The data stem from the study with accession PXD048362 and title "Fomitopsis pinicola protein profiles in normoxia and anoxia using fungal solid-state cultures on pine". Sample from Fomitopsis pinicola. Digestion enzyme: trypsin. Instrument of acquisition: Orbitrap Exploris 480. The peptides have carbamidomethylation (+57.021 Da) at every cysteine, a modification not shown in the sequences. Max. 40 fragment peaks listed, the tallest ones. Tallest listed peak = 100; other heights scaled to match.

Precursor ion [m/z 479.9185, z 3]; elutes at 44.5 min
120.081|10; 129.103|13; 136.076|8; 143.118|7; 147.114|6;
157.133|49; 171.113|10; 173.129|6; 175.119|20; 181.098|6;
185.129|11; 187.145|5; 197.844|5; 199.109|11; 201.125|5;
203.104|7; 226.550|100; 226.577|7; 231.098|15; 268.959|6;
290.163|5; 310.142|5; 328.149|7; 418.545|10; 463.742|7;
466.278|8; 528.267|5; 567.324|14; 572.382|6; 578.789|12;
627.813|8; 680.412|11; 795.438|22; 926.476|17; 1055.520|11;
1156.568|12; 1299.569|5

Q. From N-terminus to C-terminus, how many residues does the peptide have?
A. 12 residues long.

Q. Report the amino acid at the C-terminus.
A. R (arginine).

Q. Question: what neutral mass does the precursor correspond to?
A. Using (m/z − 1.00728) × 3, the mass is 1436.734 Da.

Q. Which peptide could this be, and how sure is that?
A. AIPTEMDLTYKR
Assignment confidence: 0.99
Other candidates: none

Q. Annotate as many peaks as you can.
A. immonium Y 136.076 | a2+ 157.133 | int PT-CO 171.113 | y1+ 175.119 | int PT-H2O 181.098 | b2+ 185.129 | int PT 199.109 | int TE-CO 203.104 | int TE 231.098 | int PTE-H2O 310.142 | int PTE 328.149 | y10+++ 418.545 | y7++ 463.742 | y3+ 466.278 | y8++ 528.267 | y4+ 567.324 | y9++ 578.789 | y5+ 680.412 | y6+ 795.438 | y7+ 926.476 | y8+ 1055.520 | y9+ 1156.568